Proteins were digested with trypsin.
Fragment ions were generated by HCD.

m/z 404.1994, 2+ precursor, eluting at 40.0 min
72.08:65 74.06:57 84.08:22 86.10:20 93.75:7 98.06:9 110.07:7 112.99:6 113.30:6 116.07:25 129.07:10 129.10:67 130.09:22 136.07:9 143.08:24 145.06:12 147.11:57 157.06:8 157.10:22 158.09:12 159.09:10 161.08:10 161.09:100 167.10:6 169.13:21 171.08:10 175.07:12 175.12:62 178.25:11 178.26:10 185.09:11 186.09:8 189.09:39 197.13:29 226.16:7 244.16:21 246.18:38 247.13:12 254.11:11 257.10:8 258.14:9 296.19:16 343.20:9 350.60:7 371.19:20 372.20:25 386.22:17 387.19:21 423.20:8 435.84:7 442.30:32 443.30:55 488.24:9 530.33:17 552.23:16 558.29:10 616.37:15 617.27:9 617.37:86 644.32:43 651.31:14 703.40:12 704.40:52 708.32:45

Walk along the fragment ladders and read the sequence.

Precursor neutral mass is 806.384 Da (m/z 404.1994, charge state 2+).

From a start of water plus a proton (19.018), the y ions read from the C-terminal end:
y1 147.11: +128.09 = K
y3 423.20: +276.09 = maybe E + M(+15.99); order not shown
y4 552.23: +129.03 = E
y5 651.31: +99.08 = V
y6 708.32: +57.01 = G
Going from the last y ion to the whole peptide (MH+): 99.07 = V

Partial sequence: VGVE[276.09 Da]K.

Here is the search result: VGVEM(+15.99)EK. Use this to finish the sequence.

276.09 Da is M(+15.99)E, whose residues add up to 276.078.
Its calculated mass is 806.384 Da, and the precursor gives 806.384.

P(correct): 99%
Peak labels: V immonium = 72.08 | K-NH3 immonium = 84.08 | a2 = 129.10 | y1-NH3 = 130.09 | y1 = 147.11 | b2 = 157.10 | y2-H2O = 258.14 | parent-CH4SO^2 = 372.20 | y3 = 423.20 | y4-CH4SO = 488.24 | y4 = 552.23 | y6-CH4SO = 644.32 | y5 = 651.31 | y6 = 708.32